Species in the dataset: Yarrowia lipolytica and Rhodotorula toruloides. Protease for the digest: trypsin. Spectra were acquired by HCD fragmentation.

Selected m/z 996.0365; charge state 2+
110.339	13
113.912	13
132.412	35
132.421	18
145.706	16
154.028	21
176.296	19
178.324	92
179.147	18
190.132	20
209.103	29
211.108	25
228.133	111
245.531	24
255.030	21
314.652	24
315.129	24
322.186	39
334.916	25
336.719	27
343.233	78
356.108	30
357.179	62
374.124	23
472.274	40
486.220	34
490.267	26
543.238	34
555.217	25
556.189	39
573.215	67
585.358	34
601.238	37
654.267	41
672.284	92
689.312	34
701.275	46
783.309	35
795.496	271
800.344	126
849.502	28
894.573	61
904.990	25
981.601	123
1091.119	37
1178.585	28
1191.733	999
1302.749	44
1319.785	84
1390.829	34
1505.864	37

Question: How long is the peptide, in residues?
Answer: It contains 18 residues.

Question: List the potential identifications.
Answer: VQEEDAQPLSVPIIEPVK
Assignment confidence: 0.99

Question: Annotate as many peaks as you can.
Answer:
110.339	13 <?>
113.912	13 <?>
132.412	35 <?>
132.421	18 <?>
145.706	16 <?>
154.028	21 <?>
176.296	19 <?>
178.324	92 <?>
179.147	18 <?>
190.132	20 <?>
209.103	29 <?>
211.108	25 <b2-NH3+>
228.133	111 <b2+>
245.531	24 <?>
255.030	21 <?>
314.652	24 <?>
315.129	24 <internal-DAQ>
322.186	39 <?>
334.916	25 <?>
336.719	27 <?>
343.233	78 <y3+>
356.108	30 <?>
357.179	62 <b3+>
374.124	23 <?>
472.274	40 <y4+>
486.220	34 <b4+>
490.267	26 <?>
543.238	34 <?>
555.217	25 <?>
556.189	39 <?>
573.215	67 <?>
585.358	34 <y5+>
601.238	37 <b5+>
654.267	41 <b6-H2O+>
672.284	92 <b6+>
689.312	34 <?>
701.275	46 <?>
783.309	35 <b7-NH3+>
795.496	271 <y7+>
800.344	126 <b7+>
849.502	28 <?>
894.573	61 <y8+>
904.990	25 <?>
981.601	123 <y9+>
1091.119	37 <?>
1178.585	28 <b11-H2O+>
1191.733	999 <y11+>
1302.749	44 <y12-NH3+>
1319.785	84 <y12+>
1390.829	34 <y13+>
1505.864	37 <y14+>